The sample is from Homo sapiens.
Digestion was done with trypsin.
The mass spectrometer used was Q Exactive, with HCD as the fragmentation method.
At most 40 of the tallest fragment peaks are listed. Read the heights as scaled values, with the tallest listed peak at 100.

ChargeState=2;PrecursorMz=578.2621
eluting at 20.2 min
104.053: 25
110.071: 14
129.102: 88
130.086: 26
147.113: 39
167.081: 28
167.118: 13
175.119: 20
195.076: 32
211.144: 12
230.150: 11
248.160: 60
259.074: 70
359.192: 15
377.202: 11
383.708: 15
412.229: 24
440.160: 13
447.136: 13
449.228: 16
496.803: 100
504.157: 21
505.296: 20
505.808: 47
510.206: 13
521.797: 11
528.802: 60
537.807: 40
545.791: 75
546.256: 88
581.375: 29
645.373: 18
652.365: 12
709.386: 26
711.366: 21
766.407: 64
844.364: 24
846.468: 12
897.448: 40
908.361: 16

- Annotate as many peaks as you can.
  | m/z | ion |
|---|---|
| 147.113 | y1 |
| 248.160 | y2 |
| 377.202 | y3 |
| 505.296 | y4 |
| 652.365 | y5 |
| 709.386 | y6 |
| 766.407 | y7 |
| 383.708 | y7++ |
| 897.448 | y8 |
| 449.228 | y8++ |
| 259.074 | b2 |
| 447.136 | b4 |
| 504.157 | b5 |
| 908.361 | b8 |
| 129.102 | y1-H2O |
| 130.086 | y1-NH3 |
| 230.150 | y2-H2O |
| 359.192 | y3-H2O |
| 195.076 | b2-CH4SO |
| 440.160 | b5-CH4SO |
| 844.364 | b8-CH4SO |
| 104.053 | imm. M |

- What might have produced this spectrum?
  [-17.0265]-QM[+15.9949]MGGFKETK (confidence 0.99)